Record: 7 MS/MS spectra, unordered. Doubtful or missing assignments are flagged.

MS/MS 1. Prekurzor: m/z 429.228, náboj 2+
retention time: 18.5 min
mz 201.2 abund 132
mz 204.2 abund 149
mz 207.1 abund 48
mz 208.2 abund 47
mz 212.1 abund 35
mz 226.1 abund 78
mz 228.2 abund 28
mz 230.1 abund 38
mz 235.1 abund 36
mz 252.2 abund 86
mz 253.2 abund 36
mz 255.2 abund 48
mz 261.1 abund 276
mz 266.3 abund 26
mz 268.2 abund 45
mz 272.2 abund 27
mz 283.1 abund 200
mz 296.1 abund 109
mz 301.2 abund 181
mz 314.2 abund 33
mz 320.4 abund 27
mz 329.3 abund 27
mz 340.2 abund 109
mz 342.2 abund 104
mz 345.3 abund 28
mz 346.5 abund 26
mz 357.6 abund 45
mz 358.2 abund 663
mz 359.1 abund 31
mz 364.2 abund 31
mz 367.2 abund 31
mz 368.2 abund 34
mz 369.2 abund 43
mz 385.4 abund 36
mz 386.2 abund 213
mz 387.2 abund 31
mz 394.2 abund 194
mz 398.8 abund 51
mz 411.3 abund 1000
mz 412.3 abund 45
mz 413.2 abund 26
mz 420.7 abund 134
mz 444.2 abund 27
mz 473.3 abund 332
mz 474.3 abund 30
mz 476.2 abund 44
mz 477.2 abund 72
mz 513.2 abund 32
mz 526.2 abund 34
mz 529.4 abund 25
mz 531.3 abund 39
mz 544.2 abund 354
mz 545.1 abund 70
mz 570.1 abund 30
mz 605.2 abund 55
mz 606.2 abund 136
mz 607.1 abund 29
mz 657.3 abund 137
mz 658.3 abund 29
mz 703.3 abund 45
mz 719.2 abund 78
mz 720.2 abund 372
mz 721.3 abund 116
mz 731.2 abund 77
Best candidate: EALASPNR 98%
Modified residues: none | Calculated monoisotopic mass: 856.4403 Da | Protein: Indole-3-glycerol phosphate synthase (trpC, P03964) | Order not shown by the fragments: E1-A2, P6-R8
Ions assigned: [(201.2, "b2"), (296.1, "b3-H2O"), (314.2, "b3"), (367.2, "b4-H2O"), (369.2, "y3-NH3"), (386.2, "y3"), (387.2, "y3 13C"), (473.3, "y4"), (474.3, "y4 13C"), (544.2, "y5"), (545.1, "y5 13C"), (657.3, "y6"), (658.3, "y6 13C")]

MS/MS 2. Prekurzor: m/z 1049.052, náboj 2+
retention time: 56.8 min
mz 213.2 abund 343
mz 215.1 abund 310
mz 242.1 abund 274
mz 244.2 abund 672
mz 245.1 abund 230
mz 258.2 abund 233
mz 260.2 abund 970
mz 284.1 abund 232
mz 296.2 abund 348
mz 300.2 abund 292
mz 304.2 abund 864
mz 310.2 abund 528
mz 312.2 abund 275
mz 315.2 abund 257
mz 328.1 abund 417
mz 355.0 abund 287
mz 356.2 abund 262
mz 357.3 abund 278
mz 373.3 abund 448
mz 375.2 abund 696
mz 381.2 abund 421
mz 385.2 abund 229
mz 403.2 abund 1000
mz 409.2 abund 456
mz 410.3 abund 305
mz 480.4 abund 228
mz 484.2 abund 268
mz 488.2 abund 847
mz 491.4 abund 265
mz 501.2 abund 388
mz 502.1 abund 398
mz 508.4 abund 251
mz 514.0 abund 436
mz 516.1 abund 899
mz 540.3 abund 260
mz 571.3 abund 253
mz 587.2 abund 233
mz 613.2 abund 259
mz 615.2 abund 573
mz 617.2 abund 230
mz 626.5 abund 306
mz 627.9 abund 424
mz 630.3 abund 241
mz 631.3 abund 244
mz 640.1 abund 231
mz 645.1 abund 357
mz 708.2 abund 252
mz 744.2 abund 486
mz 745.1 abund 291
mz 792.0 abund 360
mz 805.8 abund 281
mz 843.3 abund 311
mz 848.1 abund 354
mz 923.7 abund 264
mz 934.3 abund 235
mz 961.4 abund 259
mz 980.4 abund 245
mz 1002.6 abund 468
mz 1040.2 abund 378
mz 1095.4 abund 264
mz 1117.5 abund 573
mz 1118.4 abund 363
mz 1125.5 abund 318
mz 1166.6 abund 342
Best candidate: GMDVLVEVHDASTLEQILK 99%
Modified residues: none | Calculated monoisotopic mass: 2096.0824 Da | Protein: Indole-3-glycerol phosphate synthase (trpC, P03964) | Order not shown by the fragments: G1-D3, S12-L14, L18-K19
Ions assigned: [(242.1, "y2-H2O"), (260.2, "y2"), (304.2, "b3"), (373.3, "y3"), (385.2, "b4-H2O"), (403.2, "b4"), (484.2, "y4-NH3"), (501.2, "y4"), (502.1, "y9^2"), (516.1, "b5"), (587.2, "a6"), (615.2, "b6"), (627.9, "y11^2"), (630.3, "y5"), (744.2, "b7"), (745.1, "b7 13C"), (843.3, "b8"), (848.1, "y15^2"), (980.4, "b9"), (1002.6, "y9"), (1040.2, "parent-H2O^2"), (1095.4, "b10"), (1117.5, "y10"), (1118.4, "y10 13C"), (1166.6, "b11")]

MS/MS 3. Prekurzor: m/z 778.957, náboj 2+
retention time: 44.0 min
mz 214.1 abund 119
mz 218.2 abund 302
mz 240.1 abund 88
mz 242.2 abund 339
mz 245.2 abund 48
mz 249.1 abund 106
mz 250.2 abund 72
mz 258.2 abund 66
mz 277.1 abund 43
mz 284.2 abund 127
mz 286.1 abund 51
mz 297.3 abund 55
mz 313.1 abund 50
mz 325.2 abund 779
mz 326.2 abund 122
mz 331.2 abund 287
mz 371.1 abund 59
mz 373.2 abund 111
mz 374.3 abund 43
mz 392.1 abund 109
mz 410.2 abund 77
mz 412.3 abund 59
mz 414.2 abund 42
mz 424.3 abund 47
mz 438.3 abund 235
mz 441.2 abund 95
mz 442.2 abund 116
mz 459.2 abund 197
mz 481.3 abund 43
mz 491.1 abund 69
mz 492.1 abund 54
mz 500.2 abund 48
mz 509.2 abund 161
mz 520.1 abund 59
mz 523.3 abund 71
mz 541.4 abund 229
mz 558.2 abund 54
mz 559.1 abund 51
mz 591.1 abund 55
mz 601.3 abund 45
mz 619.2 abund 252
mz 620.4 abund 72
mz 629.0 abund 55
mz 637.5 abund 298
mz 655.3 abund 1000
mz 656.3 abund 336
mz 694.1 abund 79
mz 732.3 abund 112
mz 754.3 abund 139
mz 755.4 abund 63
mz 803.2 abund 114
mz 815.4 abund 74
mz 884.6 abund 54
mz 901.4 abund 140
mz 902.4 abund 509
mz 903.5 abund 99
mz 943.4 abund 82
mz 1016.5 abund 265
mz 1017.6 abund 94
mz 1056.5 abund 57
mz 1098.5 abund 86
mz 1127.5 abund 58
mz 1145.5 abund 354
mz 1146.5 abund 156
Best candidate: GLIKEDFVPVQIAK 99%
Modified residues: none | Calculated monoisotopic mass: 1555.8974 Da | Protein: Indole-3-glycerol phosphate synthase (trpC, P03964) | Order not shown by the fragments: G1-L2, A13-K14
Ions assigned: [(218.2, "y2"), (284.2, "b3"), (313.1, "y3-H2O"), (331.2, "y3"), (412.3, "b4"), (441.2, "y4-H2O"), (442.2, "y4-NH3"), (459.2, "y4"), (523.3, "b5-H2O"), (558.2, "y5"), (637.5, "y11^2 or y6-H2O"), (655.3, "y6"), (694.1, "y12^2"), (754.3, "y7"), (755.4, "y7 13C"), (803.2, "b7"), (901.4, "y8"), (902.4, "b8"), (903.5, "b8 13C"), (1016.5, "y9"), (1017.6, "y9 13C"), (1098.5, "b10"), (1127.5, "y10-H2O"), (1145.5, "y10"), (1146.5, "y10 13C")]

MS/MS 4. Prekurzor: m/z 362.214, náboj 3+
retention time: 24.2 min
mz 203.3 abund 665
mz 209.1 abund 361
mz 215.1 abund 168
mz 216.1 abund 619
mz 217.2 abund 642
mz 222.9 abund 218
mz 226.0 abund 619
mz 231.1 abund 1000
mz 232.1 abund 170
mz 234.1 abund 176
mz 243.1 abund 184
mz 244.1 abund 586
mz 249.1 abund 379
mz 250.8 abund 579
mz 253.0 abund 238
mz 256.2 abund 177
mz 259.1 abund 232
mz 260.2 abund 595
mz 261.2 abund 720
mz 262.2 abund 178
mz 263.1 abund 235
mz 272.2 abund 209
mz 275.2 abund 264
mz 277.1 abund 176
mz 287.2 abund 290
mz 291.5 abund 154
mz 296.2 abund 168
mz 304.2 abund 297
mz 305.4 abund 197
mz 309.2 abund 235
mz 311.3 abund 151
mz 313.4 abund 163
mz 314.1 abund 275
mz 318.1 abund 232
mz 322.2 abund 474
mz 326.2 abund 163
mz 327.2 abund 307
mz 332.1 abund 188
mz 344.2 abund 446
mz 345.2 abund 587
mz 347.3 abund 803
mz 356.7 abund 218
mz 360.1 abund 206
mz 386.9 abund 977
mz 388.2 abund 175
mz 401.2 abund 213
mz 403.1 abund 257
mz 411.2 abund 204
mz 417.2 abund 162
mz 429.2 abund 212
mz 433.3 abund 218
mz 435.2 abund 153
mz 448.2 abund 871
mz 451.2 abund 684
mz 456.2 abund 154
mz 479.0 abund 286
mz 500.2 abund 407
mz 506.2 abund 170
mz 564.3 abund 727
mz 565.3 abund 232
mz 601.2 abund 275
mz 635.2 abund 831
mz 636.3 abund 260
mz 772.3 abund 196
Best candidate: KAIHALFRE 99%
Modified residues: none | Calculated monoisotopic mass: 1083.6189 Da | Protein: Indole-3-glycerol phosphate synthase (trpC, P03964) | Order not shown by the fragments: A2-I3, R8-E9
Ions assigned: [(226.0, "b4^2 or y3^2"), (261.2, "b5^2"), (304.2, "y2"), (318.1, "y5^2 or b6^2"), (386.9, "y6^2"), (451.2, "y3"), (479.0, "y8^2"), (564.3, "y4"), (565.3, "y4 13C"), (635.2, "y5"), (636.3, "y5 13C"), (772.3, "y6")]

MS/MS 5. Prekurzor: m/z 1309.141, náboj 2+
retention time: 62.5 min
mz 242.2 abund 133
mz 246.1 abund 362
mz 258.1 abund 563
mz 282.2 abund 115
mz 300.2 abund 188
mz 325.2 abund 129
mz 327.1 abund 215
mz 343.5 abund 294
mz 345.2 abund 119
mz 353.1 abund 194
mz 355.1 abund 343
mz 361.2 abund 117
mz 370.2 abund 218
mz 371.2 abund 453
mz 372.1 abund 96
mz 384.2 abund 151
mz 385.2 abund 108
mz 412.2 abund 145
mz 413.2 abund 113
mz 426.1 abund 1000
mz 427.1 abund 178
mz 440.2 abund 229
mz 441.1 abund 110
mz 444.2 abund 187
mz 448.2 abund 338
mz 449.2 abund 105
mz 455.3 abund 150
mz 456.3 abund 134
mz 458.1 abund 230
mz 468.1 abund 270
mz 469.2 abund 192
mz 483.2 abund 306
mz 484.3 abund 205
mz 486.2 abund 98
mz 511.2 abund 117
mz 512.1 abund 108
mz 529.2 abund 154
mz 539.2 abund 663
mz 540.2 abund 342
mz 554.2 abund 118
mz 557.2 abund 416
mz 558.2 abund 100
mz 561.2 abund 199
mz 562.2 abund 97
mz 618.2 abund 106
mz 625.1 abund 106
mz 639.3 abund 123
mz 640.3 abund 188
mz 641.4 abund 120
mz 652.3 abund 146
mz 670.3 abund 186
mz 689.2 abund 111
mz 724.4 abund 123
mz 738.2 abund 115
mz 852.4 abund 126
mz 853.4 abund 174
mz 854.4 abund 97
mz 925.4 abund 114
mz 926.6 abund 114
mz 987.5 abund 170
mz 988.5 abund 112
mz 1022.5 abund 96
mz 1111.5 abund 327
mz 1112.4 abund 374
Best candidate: ADAISVLTDTPFFQGENSYLSDVK 50%; or ADALSVLTDTPFFQGENSYLSDVK 50%
The sequence fits with Ile and with Leu.
Ions assigned (first sequence): [(246.1, "y2"), (258.1, "b3"), (353.1, "b4-H2O"), (361.2, "y3"), (371.2, "b4"), (372.1, "b4 13C"), (440.2, "b5-H2O"), (448.2, "y4"), (449.2, "y4 13C"), (458.1, "b5"), (529.2, "a6"), (539.2, "b6-H2O"), (557.2, "b6"), (558.2, "b6 13C"), (561.2, "y5"), (562.2, "y5 13C"), (652.3, "b7-H2O"), (670.3, "b7"), (724.4, "y6"), (925.4, "y8"), (987.5, "b10"), (988.5, "b10 13C"), (1111.5, "y10")]

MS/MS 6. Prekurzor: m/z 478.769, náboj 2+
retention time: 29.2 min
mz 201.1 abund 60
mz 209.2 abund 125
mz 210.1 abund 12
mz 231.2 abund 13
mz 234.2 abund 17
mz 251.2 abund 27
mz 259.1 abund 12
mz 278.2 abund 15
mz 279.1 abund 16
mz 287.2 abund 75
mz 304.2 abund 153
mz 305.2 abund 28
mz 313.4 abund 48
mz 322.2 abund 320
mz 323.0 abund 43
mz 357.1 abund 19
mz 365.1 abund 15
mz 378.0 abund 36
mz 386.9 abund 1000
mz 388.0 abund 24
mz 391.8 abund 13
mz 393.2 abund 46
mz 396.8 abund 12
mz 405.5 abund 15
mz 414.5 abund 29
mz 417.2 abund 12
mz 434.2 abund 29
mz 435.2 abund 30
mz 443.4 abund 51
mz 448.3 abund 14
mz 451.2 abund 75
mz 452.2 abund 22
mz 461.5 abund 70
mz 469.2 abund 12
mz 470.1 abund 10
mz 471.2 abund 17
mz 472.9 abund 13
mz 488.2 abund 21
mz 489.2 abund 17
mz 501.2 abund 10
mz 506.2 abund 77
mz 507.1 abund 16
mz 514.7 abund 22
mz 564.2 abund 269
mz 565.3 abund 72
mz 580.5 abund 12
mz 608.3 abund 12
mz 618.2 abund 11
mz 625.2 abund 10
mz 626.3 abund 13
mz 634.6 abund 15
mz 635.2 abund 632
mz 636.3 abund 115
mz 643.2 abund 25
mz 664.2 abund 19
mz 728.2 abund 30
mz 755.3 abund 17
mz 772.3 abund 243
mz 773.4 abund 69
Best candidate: AIHALFRE 99%
Modified residues: none | Calculated monoisotopic mass: 955.5240 Da | Protein: Indole-3-glycerol phosphate synthase (trpC, P03964) | Order not shown by the fragments: F6-E8
Ions assigned: [(287.2, "y2-NH3"), (304.2, "y2 or b3-H2O"), (322.2, "b3"), (386.9, "y6^2"), (393.2, "b4"), (443.4, "y7^2"), (451.2, "y3"), (452.2, "y3 13C"), (488.2, "b5-H2O"), (506.2, "b5"), (507.1, "b5 13C"), (564.2, "y4"), (565.3, "y4 13C"), (635.2, "y5"), (636.3, "y5 13C"), (772.3, "y6"), (773.4, "y6 13C")]

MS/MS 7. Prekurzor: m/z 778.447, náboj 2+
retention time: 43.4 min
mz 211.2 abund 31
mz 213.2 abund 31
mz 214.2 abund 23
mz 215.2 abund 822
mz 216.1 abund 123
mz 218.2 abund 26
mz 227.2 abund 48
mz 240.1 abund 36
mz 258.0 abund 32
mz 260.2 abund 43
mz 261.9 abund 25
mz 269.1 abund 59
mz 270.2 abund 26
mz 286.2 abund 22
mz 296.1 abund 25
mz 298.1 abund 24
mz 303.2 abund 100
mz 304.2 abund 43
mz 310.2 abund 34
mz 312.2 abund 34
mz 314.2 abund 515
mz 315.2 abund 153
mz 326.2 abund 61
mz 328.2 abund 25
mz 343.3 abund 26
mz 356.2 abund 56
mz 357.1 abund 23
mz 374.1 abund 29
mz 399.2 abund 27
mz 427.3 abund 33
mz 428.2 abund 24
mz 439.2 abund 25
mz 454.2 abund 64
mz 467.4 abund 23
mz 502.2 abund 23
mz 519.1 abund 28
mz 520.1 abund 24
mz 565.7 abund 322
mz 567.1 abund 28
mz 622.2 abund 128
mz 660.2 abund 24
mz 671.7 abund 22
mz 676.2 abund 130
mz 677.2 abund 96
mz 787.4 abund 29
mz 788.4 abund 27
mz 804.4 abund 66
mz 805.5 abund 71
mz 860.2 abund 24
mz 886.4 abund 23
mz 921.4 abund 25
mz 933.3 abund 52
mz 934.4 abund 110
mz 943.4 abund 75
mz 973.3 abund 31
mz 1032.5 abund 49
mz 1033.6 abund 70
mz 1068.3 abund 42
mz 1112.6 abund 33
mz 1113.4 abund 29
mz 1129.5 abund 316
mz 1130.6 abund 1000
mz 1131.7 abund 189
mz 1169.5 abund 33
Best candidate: TLVLPVEQPFEKR 99%
Modified residues: none | Calculated monoisotopic mass: 1554.8770 Da | Protein: Indole-3-glycerol phosphate synthase (trpC, P03964) | Order not shown by the fragments: T1-L2, V6-E7, P9-E11, K12-R13
Ions assigned: [(215.2, "b2"), (296.1, "b3-H2O"), (303.2, "y2"), (314.2, "b3"), (399.2, "a4"), (427.3, "b4"), (565.7, "y9^2"), (622.2, "y10^2"), (676.2, "y5"), (787.4, "y6-NH3"), (804.4, "y6"), (1032.5, "y8"), (1112.6, "y9-NH3"), (1113.4, "y9-NH3 13C"), (1129.5, "y9")]

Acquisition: Species sampled: Bacillus subtilis subsp. subtilis NCIB 3610 = ATCC 6051 = DSM 10. Recorded for this sample: strain: NCIB 3610; material: pellicle biofilm cells; time: 28 h. Proteolysis: trypsin. For these spectra the fragmentation method was HCD. MS2 resolution: low (0.5 m/z tolerance).